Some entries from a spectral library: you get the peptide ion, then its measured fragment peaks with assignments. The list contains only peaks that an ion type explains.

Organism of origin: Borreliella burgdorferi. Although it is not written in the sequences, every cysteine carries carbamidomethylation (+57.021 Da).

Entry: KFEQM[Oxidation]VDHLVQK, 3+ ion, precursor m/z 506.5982
1031.460(12) = b8,985.511(7) = y8,968.461(7) = b8-64 isotope,967.466(7) = b8-64,921.514(10) = y8-64
894.403(16) = b7,838.479(11) = y7,830.405(9) = b7-64,739.410(22) = y6,695.345(17) = y11(2+)
686.838(6) = y11-17(2+),663.347(14) = y11-64(2+),624.383(19) = y5,622.312(12) = b10(2+),621.812(6) = y10(2+)
616.309(6) = b5-64,612.806(7) = y10-18(2+),590.313(7) = y10-64(2+) isotope,589.812(7) = y10-64(2+),572.778(16) = b9(2+)
564.265(5) = b9-17(2+),548.780(9) = y9-17(2+),548.284(5) = y9-18(2+),533.272(8) = b4,516.236(39) = b8(2+)
500.923(15) = parent-17(3+),487.324(14) = y4,485.265(13) = parent-64(3+),465.246(9) = internal VDHL,405.177(6) = internal FEQ
374.240(19) = y3,366.177(7) = internal DHL,312.695(9) = y5(2+),277.118(8) = internal FE,275.171(16) = y2
259.145(6) = b2-17,258.145(23) = y2-17,257.161(13) = y2-18,249.123(11) = internal FE-28,244.165(5) = y4(2+)
228.134(6) = internal VQ,147.113(31) = y1,130.086(23) = y1-17,129.102(100) = y1-18,120.081(19) = imm. F
110.071(26) = imm. H,101.071(14) = imm. Q
Probability: 0.99

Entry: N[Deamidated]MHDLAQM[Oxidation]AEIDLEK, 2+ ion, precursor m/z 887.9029
1391.675(43) = y12,1327.674(61) = y12-64,1276.645(32) = y11,1212.650(33) = y11-64,1207.548(24) = b11-64
1163.558(52) = y10,1158.456(22) = b10,1099.566(45) = y10-64,1094.458(21) = b10-64,964.465(19) = y8
900.472(29) = y8-64,855.907(25) = parent-64(2+),817.431(50) = y7,811.340(35) = b7,764.871(35) = y13(2+)
746.393(19) = y6,732.874(27) = y13-64(2+),683.283(58) = b6,617.349(35) = y5,612.246(58) = b5
504.268(67) = y4,499.162(95) = b4,479.693(19) = b8(2+),437.214(15) = internal HDLA,389.241(56) = y3
384.134(56) = b3,366.177(15) = internal HDL,356.139(28) = a3,276.155(33) = y2,258.145(40) = y2-18
253.094(82) = internal HD,229.118(20) = internal DL,201.124(29) = internal DL-28,147.113(100) = y1,130.086(42) = y1-17
129.102(76) = y1-18,110.071(89) = imm. H
Probability: 0.99